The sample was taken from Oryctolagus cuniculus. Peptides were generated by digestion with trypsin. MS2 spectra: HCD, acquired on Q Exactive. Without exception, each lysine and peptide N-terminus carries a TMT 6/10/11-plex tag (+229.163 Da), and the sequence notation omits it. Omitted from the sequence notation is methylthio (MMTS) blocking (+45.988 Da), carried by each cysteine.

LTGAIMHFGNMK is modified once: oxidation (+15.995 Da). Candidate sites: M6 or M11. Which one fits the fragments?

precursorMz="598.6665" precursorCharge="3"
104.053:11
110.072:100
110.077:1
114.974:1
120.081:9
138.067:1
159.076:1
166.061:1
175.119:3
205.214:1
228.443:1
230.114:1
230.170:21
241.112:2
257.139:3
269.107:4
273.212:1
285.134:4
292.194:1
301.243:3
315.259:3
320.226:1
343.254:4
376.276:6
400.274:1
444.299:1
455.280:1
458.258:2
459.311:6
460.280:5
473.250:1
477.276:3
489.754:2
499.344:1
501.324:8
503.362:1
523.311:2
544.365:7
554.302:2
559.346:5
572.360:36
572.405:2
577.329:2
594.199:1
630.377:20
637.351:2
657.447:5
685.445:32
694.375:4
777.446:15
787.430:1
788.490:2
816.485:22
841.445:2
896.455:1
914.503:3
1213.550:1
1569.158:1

The observation of b7 2+ at 477.276, y4 at 694.375 and b6 at 816.485 is consistent with M11 and inconsistent with M6. It sits on M11: LTGAIMHFGNM(+15.99)K.

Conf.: 99%
Annotated peaks: 104.053 (M immonium), 110.072 (H immonium), 120.081 (F immonium), 159.076 (internal TG), 230.114 (internal TGA), 230.170 (whole tag), 241.112 (internal MH-CO), 257.139 (internal HF-CO), 269.107 (internal MH), 285.134 (internal HF), 315.259 (a1), 343.254 (b1), 376.276 (y1), 444.299 (b2), 459.311 (y2-CH4SO), 477.276 (b7 2+), 489.754 (y6 2+), 501.324 (b3), 523.311 (y2), 544.365 (a4), 572.360 (b4), 577.329 (prec-CH4SO 3+), 630.377 (y4-CH4SO), 637.351 (y3), 657.447 (a5), 685.445 (b5), 694.375 (y4), 777.446 (y5-CH4SO), 788.490 (a6), 816.485 (b6), 841.445 (y5), 914.503 (y6-CH4SO)